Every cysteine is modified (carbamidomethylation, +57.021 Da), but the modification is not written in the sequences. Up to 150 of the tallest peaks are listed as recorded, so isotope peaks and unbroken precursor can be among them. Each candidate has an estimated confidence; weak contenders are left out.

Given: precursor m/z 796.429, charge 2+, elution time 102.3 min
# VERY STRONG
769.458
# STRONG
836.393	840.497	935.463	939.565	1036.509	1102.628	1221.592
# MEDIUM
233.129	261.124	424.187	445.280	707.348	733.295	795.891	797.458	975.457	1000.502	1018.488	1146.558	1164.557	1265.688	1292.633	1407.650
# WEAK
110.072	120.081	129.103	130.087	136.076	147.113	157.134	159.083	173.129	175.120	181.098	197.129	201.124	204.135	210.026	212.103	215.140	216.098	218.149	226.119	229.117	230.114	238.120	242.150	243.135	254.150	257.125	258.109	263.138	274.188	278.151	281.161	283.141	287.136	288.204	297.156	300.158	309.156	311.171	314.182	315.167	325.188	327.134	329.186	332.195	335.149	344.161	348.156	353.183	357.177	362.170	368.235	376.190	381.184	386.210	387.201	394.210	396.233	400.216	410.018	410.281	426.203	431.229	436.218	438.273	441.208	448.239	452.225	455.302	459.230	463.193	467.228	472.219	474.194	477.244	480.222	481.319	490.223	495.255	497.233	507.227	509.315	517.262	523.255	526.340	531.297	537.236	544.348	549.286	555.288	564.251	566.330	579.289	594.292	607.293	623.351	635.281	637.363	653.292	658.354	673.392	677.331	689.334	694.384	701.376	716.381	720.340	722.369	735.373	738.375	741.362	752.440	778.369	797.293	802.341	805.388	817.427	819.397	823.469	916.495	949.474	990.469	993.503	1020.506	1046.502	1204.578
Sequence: AGTPYYVAPQVLQGK
Probability correct: 0.99
Competing matches: none in contention
PTMs: none
Matched intensity: 41%
Backbone bonds with an ion: 11 of 14
Labelled peaks: [(147.113, "y(1)"), (204.135, "y(2)"), (332.195, "y(3)"), (445.280, "y(4)"), (544.348, "y(5)"), (769.458, "y(7)"), (840.497, "y(8)"), (939.565, "y(9)"), (1102.628, "y(10)"), (1265.688, "y(11)"), (230.114, "b(3)"), (653.292, "b(6)"), (129.103, "y(1)-18"), (130.087, "y(1)-17"), (314.182, "y(3)-18"), (315.167, "y(3)-17"), (752.440, "y(7)-17"), (823.469, "y(8)-17"), (212.103, "b(3)-18"), (309.156, "b(4)-18"), (472.219, "b(5)-18"), (635.281, "b(6)-18"), (805.388, "b(8)-18"), (297.156, "internal-APQ"), (325.188, "internal-PQV"), (344.161, "internal-TPY-18"), (362.170, "internal-TPY"), (424.187, "internal-PYY"), (426.203, "internal-YYV"), (431.229, "internal-YVAP"), (438.273, "internal-PQVL"), (523.255, "internal-PYYV"), (566.330, "internal-PQVLQ"), (594.292, "internal-PYYVA"), (623.351, "internal-PQVLQG"), (136.076, "immonium Y")]

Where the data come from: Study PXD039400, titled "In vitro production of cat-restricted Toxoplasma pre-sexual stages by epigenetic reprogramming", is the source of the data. Organisms in this study: Homo sapiens and Toxoplasma gondii RH. Sample conditions: strain: RH AP2XII-1 mAID / AP2XI-2 mAID; material: infected human foreskin fibroblast cells; genotype: AP2XII-1 and AP2XI-2 conditional double knockdown (auxin-inducible degron); treatment: indole-3-acetic acid (AP2 depletion); time: 48 h; medium: DMEM with 10% fetal bovine serum. The proteins underwent trypsin digestion. These spectra were measured on Q Exactive HF.